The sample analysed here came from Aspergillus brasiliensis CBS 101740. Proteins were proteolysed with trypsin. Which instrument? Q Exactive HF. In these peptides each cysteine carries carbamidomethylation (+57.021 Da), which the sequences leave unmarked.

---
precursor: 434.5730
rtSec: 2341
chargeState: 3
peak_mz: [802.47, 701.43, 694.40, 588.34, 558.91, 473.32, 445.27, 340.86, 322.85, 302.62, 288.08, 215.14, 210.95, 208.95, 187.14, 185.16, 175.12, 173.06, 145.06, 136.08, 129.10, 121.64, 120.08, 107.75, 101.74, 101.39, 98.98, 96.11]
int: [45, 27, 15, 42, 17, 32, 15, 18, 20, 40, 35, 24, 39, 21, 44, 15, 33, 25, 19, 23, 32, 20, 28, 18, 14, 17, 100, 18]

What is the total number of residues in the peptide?
Residue count: 12.

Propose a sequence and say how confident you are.
DGDVITIDAVKR [99%]

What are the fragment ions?
145.06 = a2+, 173.06 = b2+, 175.12 = y1+, 288.08 = b3+, 473.32 = y4+, 588.34 = y5+, 701.43 = y6+, 802.47 = y7+

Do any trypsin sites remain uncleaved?
1 in total, after K11.

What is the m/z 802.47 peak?
m/z 802.47 is labelled y7+, which refers to the last 7 residues (TIDAVKR), charge 1+.